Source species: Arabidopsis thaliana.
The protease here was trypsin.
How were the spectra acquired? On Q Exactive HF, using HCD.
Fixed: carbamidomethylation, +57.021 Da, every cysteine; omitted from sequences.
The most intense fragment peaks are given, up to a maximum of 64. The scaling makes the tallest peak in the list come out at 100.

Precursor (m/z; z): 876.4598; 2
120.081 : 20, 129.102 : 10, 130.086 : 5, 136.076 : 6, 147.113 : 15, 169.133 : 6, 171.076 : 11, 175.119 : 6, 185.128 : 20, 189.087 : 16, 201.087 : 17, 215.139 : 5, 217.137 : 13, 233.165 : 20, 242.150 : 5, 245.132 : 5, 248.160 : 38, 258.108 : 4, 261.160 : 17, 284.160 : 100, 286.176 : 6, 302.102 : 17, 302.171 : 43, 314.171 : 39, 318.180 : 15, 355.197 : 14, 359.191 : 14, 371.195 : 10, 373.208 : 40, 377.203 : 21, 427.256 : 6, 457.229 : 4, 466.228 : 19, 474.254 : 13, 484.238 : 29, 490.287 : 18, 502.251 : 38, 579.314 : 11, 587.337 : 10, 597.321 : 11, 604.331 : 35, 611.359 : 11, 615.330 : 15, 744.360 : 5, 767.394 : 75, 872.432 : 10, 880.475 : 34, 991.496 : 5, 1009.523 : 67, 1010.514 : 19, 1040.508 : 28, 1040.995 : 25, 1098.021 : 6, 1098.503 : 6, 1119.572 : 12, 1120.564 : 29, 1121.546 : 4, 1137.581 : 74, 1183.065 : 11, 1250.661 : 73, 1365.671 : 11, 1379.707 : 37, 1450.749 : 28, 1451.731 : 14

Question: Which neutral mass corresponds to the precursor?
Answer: Taking the proton mass 1.00728 off the m/z and then multiplying by 2 gives 1750.905 Da.

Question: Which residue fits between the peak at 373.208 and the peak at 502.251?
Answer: The step is 129.043; glutamate (E) has residue mass 129.043 and matches it.

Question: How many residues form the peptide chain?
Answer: The peptide is 15 residues long.

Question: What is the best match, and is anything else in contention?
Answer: STLAELQEIYNLETK
Probability: 99%

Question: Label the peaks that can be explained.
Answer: y1 +K at 147.113; y2 +T at 248.160; y3 +E at 377.203; y4 +L at 490.287; y5 +N at 604.331; y6 +Y at 767.394; y7 +I at 880.475; y8 +E at 1009.523; y9 +Q at 1137.581; y10 +L at 1250.661; y11 +E at 1379.707; y12 +A at 1450.749; b2 +ST at 189.087; b3 +L at 302.171; b4 +A at 373.208; b5 +E at 502.251; b6 +L at 615.330; b8 +QE at 872.432; y1-H2O at 129.102; y1-NH3 at 130.086; y3-H2O at 359.191; y9-H2O at 1119.572; b2-H2O at 171.076; b3-H2O at 284.160; b4-H2O at 355.197; b5-H2O at 484.238; b6-H2O at 597.321; a5 at 474.254; a6 at 587.337; internal LA at 185.128; internal AE at 201.087; internal TL at 215.139; internal LQ at 242.150; internal QE at 258.108; internal TLA at 286.176; internal LAE at 314.171; internal ELQ at 371.195; internal LAEL at 427.256; Y immonium at 136.076